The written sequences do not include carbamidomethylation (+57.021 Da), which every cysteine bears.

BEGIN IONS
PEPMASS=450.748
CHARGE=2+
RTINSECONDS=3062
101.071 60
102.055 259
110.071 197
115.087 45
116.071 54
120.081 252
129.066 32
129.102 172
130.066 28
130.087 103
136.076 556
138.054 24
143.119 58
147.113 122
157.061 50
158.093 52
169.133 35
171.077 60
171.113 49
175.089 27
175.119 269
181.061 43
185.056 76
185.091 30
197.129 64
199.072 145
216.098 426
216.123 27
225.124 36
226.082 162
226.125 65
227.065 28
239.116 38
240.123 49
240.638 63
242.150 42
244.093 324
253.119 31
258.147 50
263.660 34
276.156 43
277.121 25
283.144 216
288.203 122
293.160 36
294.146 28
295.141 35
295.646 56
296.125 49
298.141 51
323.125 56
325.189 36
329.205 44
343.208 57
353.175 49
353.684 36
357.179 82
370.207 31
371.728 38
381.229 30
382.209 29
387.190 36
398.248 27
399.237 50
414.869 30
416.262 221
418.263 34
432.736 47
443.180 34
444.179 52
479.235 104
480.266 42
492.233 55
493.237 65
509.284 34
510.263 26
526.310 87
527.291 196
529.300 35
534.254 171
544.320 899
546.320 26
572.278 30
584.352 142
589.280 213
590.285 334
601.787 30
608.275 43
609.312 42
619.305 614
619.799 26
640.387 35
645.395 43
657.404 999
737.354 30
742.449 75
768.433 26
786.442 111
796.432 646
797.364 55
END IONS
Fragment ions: {"657.404": "y5+", "544.320": "y4+", "216.098": "a2+", "244.093": "b2+", "175.119": "y1+", "102.055": "E immonium", "416.262": "y3+", "527.291": "y4-NH3+", "226.082": "b2-H2O+", "288.203": "y2+", "786.442": "y6+", "526.310": "y4-H2O+", "357.179": "b3+", "101.071": "Q immonium", "158.093": "y1-NH3+", "399.237": "y3-NH3+", "329.205": "y5++", "370.207": "internal IQQ", "227.065": "b2-NH3+", "398.248": "y3-H2O+", "768.433": "y6-H2O+"}
Match: NEIQQLR
Assignment confidence: 99%
Monoisotopic mass: 899.4825 Da; Share of listed intensity explained: 40%; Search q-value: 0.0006; Source protein: Cytochrome c oxidase assembly protein COX11, mitochondrial (COX11, P19516); Protein positions: 64-70; Observed mass: 899.481 Da; Order taken from the database: none

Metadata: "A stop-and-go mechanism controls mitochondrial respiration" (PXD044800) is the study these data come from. This sample is of Saccharomyces cerevisiae origin. Sample conditions: material: mitochondria. Digestion of the proteins employed trypsin. Instrument | Orbitrap Exploris 480.